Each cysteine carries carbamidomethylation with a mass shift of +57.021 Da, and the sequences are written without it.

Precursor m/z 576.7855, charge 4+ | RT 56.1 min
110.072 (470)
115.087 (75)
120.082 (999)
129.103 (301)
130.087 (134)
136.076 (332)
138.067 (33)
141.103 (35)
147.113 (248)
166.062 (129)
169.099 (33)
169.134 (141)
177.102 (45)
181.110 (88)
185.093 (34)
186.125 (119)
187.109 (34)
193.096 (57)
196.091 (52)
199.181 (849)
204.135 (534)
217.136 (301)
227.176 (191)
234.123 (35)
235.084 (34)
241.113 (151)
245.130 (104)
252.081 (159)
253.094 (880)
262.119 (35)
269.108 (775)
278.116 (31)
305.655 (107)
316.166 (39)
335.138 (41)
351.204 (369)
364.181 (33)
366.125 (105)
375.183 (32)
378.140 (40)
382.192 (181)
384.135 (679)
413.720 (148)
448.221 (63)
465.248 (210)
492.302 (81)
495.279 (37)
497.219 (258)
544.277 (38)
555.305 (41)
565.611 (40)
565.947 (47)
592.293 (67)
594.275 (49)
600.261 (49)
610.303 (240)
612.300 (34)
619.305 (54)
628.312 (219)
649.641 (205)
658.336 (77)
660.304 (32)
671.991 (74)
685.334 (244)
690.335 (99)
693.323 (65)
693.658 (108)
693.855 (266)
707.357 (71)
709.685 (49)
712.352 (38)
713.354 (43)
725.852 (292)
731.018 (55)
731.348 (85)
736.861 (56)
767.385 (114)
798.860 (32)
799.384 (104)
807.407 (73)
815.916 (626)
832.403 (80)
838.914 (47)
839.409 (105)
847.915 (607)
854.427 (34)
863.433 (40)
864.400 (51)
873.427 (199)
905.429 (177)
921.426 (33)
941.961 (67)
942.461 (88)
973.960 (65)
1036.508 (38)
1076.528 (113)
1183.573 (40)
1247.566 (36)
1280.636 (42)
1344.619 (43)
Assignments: y(1) +K (147.113), y(2) +G (204.135), y(3) +F (351.204), y(4) +N (465.248), y(5) +Y (628.312), y(6) +G (685.334), y(7) +F (832.403), y(9) +PF (1076.528), y(11)^2+ +M[+15.9949]R (690.335), y(12)^2+ +A (725.852), y(13)^2+ +F (799.384), y(14)^2+ +P (847.915), y(14)^3+ (565.611), y(15)^2+ +D (905.429), y(16)^2+ +H (973.960), y(16)^3+ (649.641), y(17)^3+ +M (693.323), y(18)^3+ +I (731.018), b(2) +II (227.176), b(4) +MH (495.279), b(5) +D (610.303), b(5)^2+ (305.655), b(6) +P (707.357), b(7) +F (854.427), b(12)^2+ (736.861), b(14)^2+ +FG (838.914), y(1)-H2O (129.103), y(1)-NH3 (130.087), y(2)-H2O (186.125), y(2)-NH3 (187.109), y(4)-NH3 (448.221), y(11)-CH4SO^2+ (658.336), y(12)-CH4SO^2+ (693.855), y(13)-CH4SO^2+ (767.385), y(14)-CH4SO^2+ (815.916), y(14)-NH3^2+ (839.409), y(15)-CH4SO^2+ (873.427), y(16)-CH4SO^2+ (941.961), b(5)-H2O (592.293), a(2) (199.181), PF-CO internal (217.136), NF-CO internal (234.123), MH-CO internal (241.113), PF internal (245.130), HD internal (253.094), NF internal (262.119), MH internal (269.108), YN internal (278.116), PFA internal (316.166), GYN internal (335.138), AM[+15.9949]R internal (375.183), IMH internal (382.192), MHD internal (384.135), IMHD internal (497.219), PFAM[+15.9949]R internal (619.305), imm. H (110.072), imm. F (120.082), imm. Y (136.076), y(14)^3+ M+1 (565.947), y(17)^3+ M+1 (693.658), y(18)^3+ M+1 (731.348), y(16)-CH4SO^2+ M+1 (942.461)
Putative IDs:
#1 IIMHDPFAM[+15.9949]RPFFGYNFGK | high
Modifications: oxidation on M9
Mass error: +4.7 ppm
Bond coverage: 16 of 18
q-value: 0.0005
Source protein: Phosphoenolpyruvate carboxykinase, cytosolic [GTP] (PCK1, P35558)
Location: 474-492
Organism: Homo sapiens
Observed mass: 2303.113 Da
Order taken from the database: M9-R10, P11-F12

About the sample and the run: Species: Homo sapiens. The enzyme used for digestion was trypsin. Recorded with HCD fragmentation (instrument: Q Exactive).